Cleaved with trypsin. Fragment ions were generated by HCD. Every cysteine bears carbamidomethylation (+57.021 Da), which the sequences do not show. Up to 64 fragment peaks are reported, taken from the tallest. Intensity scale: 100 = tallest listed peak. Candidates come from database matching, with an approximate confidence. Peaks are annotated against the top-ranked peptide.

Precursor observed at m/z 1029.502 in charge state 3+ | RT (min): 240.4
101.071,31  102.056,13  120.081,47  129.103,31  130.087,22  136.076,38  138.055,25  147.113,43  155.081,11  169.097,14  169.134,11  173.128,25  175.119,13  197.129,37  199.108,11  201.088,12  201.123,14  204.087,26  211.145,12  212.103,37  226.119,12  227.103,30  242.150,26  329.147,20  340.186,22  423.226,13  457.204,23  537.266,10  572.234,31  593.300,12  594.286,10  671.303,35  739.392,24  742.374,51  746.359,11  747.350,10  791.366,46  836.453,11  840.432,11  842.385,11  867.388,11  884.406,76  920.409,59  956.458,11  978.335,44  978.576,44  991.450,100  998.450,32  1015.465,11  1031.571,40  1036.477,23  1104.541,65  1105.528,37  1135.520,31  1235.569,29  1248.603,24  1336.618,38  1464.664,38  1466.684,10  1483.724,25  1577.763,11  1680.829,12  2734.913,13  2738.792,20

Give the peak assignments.
991.450 (y8), 884.406 (b8), 1104.541 (y9), 920.409 (y7), 791.366 (y6), 147.113 (y1), 1464.664 (y12), 1336.618 (y11), 212.103 (int NP), 671.303 (b6), 998.450 (b9), 101.071 (Imm-Q), 129.103 (y1-H2O), 572.234 (b5), 227.103 (int PE), 1235.569 (y10), 242.150 (int LQ), 457.204 (b4), 340.186 (int PEI), 130.087 (y1-NH3), 329.147 (b3), 102.056 (Imm-E), 201.088 (b2), 199.108 (int PE-CO), 867.388 (b8-NH3), 1577.763 (y13)

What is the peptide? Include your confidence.
#1 AEQQDVNVNPEITALQTMLAECQENLK (almost certain)

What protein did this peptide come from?
Centrosomal protein of 44 kDa (CEP44, Q9C0F1), residues 223 to 249.

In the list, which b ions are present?
b2, b3, b4, b5, b6, b8 and b9.